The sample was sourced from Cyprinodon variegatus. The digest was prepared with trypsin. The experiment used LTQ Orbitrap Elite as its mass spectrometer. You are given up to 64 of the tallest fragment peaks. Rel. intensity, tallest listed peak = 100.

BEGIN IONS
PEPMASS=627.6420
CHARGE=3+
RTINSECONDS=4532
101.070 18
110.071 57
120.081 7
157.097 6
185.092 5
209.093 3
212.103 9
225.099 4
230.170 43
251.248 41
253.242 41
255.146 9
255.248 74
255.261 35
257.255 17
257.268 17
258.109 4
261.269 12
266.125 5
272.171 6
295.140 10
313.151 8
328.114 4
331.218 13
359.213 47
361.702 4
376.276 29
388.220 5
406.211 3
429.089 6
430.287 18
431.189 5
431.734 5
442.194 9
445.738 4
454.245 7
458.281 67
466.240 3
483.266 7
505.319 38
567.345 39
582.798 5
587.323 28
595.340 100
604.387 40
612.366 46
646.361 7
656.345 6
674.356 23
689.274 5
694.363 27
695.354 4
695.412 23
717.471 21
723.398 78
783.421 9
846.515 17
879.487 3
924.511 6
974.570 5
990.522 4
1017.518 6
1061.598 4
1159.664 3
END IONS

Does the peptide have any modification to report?
Yes, the peptide bears a TMT 6/10/11-plex tag on the N-terminus.

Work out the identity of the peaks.
110.071 imm H; 120.081 imm F; 230.170 cleaved tag; 255.146 y2-NH3; 272.171 y2; 331.218 a1; 359.213 b1; 406.211 b5++; 466.240 y4-NH3; 483.266 y4; 587.323 b3; 646.361 a4; 656.345 b4-H2O; 674.356 b4; 694.363 y6

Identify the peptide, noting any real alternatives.
[+229.1629]-ELDSHFNDPNPNPR
Match confidence: secure

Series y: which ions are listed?
y2, y4 and y6.

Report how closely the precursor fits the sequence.
Calculated m/z: 627.6411; error: +1.4 ppm.

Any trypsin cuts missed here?
No missed sites.

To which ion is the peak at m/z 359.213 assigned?
Peak at m/z 359.213, assigned b1: the first residue (E), charge 1+.